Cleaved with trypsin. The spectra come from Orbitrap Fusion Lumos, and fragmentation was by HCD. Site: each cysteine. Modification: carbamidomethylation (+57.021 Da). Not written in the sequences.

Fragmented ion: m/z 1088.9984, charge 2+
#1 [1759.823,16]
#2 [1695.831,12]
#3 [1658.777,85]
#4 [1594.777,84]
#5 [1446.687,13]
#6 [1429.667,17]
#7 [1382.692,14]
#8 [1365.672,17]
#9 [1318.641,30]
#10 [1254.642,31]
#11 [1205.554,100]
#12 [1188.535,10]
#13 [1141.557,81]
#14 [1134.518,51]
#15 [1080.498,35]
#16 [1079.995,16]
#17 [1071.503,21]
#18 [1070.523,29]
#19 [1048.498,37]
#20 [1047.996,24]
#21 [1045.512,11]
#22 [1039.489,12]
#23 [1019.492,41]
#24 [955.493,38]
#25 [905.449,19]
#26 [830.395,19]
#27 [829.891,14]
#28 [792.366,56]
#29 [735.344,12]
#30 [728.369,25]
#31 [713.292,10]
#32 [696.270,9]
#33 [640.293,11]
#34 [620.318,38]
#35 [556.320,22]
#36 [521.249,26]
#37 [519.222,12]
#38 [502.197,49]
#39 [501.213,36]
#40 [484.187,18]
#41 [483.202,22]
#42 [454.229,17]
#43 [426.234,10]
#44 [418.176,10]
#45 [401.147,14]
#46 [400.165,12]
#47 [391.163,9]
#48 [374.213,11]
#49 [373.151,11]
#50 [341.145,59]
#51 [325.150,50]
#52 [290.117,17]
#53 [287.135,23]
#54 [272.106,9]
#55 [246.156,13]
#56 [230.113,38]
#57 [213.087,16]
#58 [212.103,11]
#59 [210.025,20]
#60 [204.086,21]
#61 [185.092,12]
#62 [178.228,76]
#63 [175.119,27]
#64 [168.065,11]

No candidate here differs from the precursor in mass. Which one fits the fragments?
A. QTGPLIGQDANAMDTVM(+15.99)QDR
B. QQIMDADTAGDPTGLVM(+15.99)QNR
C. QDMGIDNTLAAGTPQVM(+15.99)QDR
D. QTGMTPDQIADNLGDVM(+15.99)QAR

(D)
Match counts for b and y ions: 4 for A, 1 for B, 3 for C and 20 for D.

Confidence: confident, 99%
Labelled peaks:
175.119 y1
246.156 y2
374.213 y3
521.249 y4
620.318 y5
735.344 y6
792.366 y7
905.449 y8
1019.492 y9
1134.518 y10
1205.554 y11
1318.641 y12
1446.687 y13
1658.777 y15
829.891 y15++
1759.823 y16
230.113 b2
287.135 b3
418.176 b4
519.222 b5
556.320 y5-CH4SO
728.369 y7-CH4SO
955.493 y9-CH4SO
1070.523 y10-CH4SO
1141.557 y11-CH4SO
1188.535 y11-NH3
1254.642 y12-CH4SO
1382.692 y13-CH4SO
1429.667 y13-NH3
1594.777 y15-CH4SO
1695.831 y16-CH4SO
212.103 b2-H2O
213.087 b2-NH3
400.165 b4-H2O
401.147 b4-NH3
501.213 b5-H2O
502.197 b5-NH3
713.292 b7-H2O
1079.995 precursor-H2O++
272.106 int(TGM-H2O)
290.117 int(TGM)
341.145 int(PDQ)
391.163 int(TGMT)
454.229 int(PDQI)
640.293 int(PDQIAD)
830.395 y15++ 13C
1080.498 precursor-H2O++ 13C